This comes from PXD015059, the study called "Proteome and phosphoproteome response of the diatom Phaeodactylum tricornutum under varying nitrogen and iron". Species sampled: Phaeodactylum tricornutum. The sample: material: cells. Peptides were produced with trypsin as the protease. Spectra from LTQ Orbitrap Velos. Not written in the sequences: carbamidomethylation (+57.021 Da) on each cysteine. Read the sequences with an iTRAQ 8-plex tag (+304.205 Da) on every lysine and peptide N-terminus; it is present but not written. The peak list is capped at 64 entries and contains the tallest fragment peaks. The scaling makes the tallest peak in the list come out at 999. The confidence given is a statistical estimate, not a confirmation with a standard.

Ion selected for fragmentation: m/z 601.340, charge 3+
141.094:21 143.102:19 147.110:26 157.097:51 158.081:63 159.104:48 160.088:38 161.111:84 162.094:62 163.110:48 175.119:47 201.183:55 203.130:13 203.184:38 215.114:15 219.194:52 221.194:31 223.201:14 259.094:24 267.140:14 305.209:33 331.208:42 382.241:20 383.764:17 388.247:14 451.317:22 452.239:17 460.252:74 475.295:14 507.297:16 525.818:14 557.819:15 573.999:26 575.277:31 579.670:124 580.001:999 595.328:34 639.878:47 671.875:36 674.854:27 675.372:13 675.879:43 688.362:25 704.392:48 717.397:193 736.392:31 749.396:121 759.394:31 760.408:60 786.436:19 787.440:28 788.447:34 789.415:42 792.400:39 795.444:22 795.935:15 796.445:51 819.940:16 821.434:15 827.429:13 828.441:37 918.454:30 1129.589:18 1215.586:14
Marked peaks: 175.119 = y1 +R; 331.208 = y3 +VG; 460.252 = y4 +E; 575.277 = y5 +D; 688.362 = y6 +L; 789.415 = y7 +T; 918.454 = y8 +E; 675.879 = y9 2+ +K; 452.239 = b1 +M(+15.99); 507.297 = b3 2+ +KE; 557.819 = b4 2+ +T; 671.875 = b6 2+ +LD; 736.392 = b7 2+ +E; 215.114 = y2-NH3; 580.001 = precursor-CH4SO 3+; 595.328 = precursor-H2O 3+
Call: M(+15.99)KETLDEVGR, probability 90%
Modifications: oxidation on M1; Formula: C62[13C]14H132N20[15N]2O25S; Calculated mass: 1800.9865 Da; Bond coverage: 8 of 9; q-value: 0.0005; Protein: t-SNARE coiled-coil homology domain-containing protein (PHATRDRAFT_44804, B7FVP9); Protein's organism: Phaeodactylum tricornutum; Observed mass: 1800.998 Da